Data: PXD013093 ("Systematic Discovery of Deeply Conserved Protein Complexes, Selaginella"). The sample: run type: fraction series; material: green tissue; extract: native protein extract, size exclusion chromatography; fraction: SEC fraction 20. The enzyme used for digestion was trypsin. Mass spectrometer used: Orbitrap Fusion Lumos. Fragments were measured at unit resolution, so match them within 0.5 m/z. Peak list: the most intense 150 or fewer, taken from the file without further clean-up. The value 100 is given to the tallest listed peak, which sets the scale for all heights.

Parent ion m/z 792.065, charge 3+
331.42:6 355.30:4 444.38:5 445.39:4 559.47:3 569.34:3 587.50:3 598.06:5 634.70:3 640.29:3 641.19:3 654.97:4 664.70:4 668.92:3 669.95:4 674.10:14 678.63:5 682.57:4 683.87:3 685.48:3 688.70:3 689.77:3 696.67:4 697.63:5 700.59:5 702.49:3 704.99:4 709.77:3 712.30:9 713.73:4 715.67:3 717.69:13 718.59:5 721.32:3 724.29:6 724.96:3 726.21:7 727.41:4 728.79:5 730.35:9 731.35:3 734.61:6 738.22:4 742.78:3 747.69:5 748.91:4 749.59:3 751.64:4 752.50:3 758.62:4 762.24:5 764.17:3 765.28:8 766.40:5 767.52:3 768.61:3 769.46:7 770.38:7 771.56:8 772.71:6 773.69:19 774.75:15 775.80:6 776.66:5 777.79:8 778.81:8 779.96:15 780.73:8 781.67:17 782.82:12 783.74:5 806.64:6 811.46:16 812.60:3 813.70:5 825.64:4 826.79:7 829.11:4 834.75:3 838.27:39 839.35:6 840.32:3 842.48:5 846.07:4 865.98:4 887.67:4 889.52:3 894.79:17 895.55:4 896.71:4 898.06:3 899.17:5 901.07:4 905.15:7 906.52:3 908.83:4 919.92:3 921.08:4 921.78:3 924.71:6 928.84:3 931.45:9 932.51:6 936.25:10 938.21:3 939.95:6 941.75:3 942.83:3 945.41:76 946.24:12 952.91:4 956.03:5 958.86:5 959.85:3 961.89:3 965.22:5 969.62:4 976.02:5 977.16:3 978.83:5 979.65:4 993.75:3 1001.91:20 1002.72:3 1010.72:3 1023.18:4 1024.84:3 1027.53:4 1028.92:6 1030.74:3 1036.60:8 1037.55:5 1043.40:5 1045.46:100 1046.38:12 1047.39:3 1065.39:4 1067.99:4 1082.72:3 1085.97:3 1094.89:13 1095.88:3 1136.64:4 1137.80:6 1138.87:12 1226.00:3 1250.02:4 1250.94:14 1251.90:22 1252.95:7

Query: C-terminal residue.
Arginine (R).

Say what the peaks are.
811.46 y6, 674.10 y11²⁺, 781.67 y13²⁺, 838.27 y14²⁺, 894.79 y15²⁺, 945.41 y16²⁺, 1001.91 y17²⁺, 1045.46 y18²⁺, 1094.89 y19²⁺, 730.35 y19³⁺, 773.69 b15-H2O²⁺, 717.69 y12²⁺ or b14-NH3²⁺, 812.60 y6 iso1

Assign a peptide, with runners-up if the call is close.
#1 DAVSITLIQSGDHILNMFDER (high, 99%)

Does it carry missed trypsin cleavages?
No missed cleavages.

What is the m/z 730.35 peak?
The m/z 730.35 peak is y19³⁺, meaning the last 19 residues (VSITLIQSGDHILNMFDER), charge 3+.

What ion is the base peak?
What appears at m/z 1045.46 is y18²⁺, namely the last 18 residues (SITLIQSGDHILNMFDER), charge 2+.